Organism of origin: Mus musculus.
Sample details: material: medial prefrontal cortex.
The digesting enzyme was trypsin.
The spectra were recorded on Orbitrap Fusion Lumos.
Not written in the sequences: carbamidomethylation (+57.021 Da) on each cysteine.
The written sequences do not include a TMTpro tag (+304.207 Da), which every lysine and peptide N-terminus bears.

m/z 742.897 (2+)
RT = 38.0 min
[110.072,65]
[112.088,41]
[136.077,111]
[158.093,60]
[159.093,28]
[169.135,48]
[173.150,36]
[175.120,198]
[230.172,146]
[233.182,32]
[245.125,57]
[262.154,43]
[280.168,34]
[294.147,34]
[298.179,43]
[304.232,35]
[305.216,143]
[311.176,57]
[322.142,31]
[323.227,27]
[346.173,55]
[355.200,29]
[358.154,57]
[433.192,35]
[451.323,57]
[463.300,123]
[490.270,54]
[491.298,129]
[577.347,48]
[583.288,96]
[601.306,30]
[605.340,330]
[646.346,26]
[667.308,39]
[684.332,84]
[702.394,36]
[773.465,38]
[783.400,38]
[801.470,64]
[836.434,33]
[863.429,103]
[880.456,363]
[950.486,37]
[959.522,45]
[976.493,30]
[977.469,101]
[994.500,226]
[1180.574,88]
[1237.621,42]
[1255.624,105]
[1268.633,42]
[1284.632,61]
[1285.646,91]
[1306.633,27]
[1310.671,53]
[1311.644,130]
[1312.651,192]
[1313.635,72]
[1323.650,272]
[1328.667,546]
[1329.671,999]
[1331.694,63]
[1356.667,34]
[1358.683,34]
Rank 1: WNPVTGYTSR
Confidence: 99%
PTMs: only the fixed ones
Elemental formula: C61[13C]7H102N16[15N]2O19
Monoisotopic mass: 1483.7744 Da
Intensity explained: 44%
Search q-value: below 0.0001
Source protein: Tectonin beta-propeller repeat-containing protein 1 (Tecpr1, Q80VP0)
Protein's organism: Mus musculus
Order not shown by the fragments: Y7-T8
Annotated peaks: 175.120: y1+ | 262.154: y2+ | 583.288: y5+ | 684.332: y6+ | 783.400: y7+ | 880.456: y8+ | 994.500: y9+ | 491.298: b1+ | 605.340: b2+ | 702.394: b3+ | 801.470: b4+ | 959.522: b6+ | 1310.671: b9+ | 158.093: y1-NH3+ | 245.125: y2-NH3+ | 346.173: y3-NH3+ | 667.308: y6-NH3+ | 863.429: y8-NH3+ | 976.493: y9-H2O+ | 977.469: y9-NH3+ | 463.300: a1+ | 577.347: a2+ | 773.465: a4+ | 280.168: PVT-H2O internal | 298.179: PVT internal | 322.142: TGY internal | 355.200: PVTG internal | 112.088: imm R-NH3 | 136.077: imm Y | 159.093: imm W | 305.216: whole tag